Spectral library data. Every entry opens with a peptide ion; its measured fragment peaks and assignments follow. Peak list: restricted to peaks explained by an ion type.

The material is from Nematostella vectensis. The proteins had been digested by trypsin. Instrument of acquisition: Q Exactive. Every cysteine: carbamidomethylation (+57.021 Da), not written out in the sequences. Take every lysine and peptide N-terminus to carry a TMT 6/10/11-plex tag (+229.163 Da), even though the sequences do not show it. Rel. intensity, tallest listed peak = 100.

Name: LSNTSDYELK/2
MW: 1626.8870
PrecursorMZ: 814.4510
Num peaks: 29
136.075 6 Imm-Y
230.169 100 intact tag
315.258 22 a(1)
343.253 33 b(1)
376.274 43 y(1)
402.289 3 a(2)
430.285 13 b(2)
489.358 28 y(2)
516.334 3 a(3)
526.318 2 b(3)-H2O
544.328 10 b(3)
617.379 6 a(4)
645.374 8 b(4)
732.406 6 b(5)
781.463 32 y(4)
829.419 3 b(6)-H2O
847.432 44 b(6)
896.490 6 y(5)
982.500 2 a(7)
983.521 11 y(6)
1010.496 10 b(7)
1084.568 7 y(7)
1111.545 6 a(8)
1139.538 26 b(8)
1181.587 2 y(8)-NH3
1198.610 6 y(8)
1252.623 12 b(9)
1267.634 2 y(9)-H2O
1285.643 21 y(9)
Confidence in the match: firm, 99%

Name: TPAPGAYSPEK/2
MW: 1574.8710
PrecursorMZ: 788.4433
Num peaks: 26
136.075 5 Imm-Y
141.102 5 PA-CO internal
155.081 6 PG internal
169.096 7 PA internal
226.118 13 APG internal
230.169 100 intact tag
303.221 37 a(1)
331.216 79 b(1)
376.274 34 y(1)
389.180 6 PGAY internal
471.311 16 a(3)
476.212 7 PGAYS internal
499.306 31 b(3)
602.368 69 y(3)
623.335 4 y(10)^2+
689.400 37 y(4)
724.415 8 b(6)
779.434 12 precursor-H2O^2+
852.461 19 y(5)
887.479 9 b(7)
923.500 7 y(6)
974.510 10 b(8)
980.521 8 y(7)
1077.573 82 y(8)
1148.611 7 y(9)
1245.662 46 y(10)
Confidence in the match: firm, 99%

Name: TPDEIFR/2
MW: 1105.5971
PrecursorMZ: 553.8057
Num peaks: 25
102.055 10 Imm-E
112.087 11 Imm-R-NH3
120.080 60 Imm-F
158.092 24 y(1)-NH3
175.118 100 y(1)
213.086 8 PD internal
230.169 93 intact tag
303.221 29 a(1)
305.160 26 y(2)-NH3
322.186 9 y(2)
331.216 52 b(1)
342.127 19 PDE internal
435.269 20 y(3)
455.212 10 PDEI internal
543.295 50 b(3)
544.798 9 precursor-H2O^2+
564.311 68 y(4)
644.340 6 a(4)
672.337 78 b(4)
679.335 5 y(5)
757.426 9 a(5)
759.360 6 y(6)-NH3
776.391 46 y(6)
785.420 26 b(5)
932.482 5 b(6)
Confidence in the match: firm, 99%

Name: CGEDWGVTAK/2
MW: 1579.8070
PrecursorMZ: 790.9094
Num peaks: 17
133.043 5 Imm-C(cam)
230.169 100 intact tag
362.204 9 a(1)
376.274 39 y(1)
390.199 14 b(1)
447.311 9 y(2)
548.267 3 a(3)
548.358 12 y(3)
576.262 8 b(3)
647.426 4 y(4)
691.288 36 b(4)
704.448 9 y(5)
782.394 7 precursor-NH3^2+
877.365 3 b(5)
890.526 12 y(6)
934.387 8 b(6)
1033.455 4 b(7)
Confidence in the match: firm, 99%

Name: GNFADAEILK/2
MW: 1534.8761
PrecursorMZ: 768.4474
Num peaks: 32
102.055 6 Imm-E
120.081 10 Imm-F
230.169 100 intact tag
259.196 4 a(1)
287.191 14 b(1)
314.170 5 AEI internal
316.113 3 DAE internal
334.139 3 FAD internal
373.239 9 a(2)
376.275 65 y(1)
401.233 23 b(2)
489.358 40 y(2)
520.306 20 a(3)
548.301 24 b(3)
591.343 4 a(4)
602.442 24 y(3)
619.338 18 b(4)
731.483 11 y(4)
734.365 84 b(5)
759.442 8 precursor-H2O^2+
777.407 3 a(6)
802.520 46 y(5)
805.400 19 b(6)
906.448 12 a(7)
917.415 3 b(7)-NH3
917.548 14 y(6)
934.443 64 b(7)
988.584 13 y(7)
1047.526 32 b(8)
1135.646 5 y(8)
1160.610 25 b(9)
1249.689 5 y(9)
Confidence in the match: firm, 99%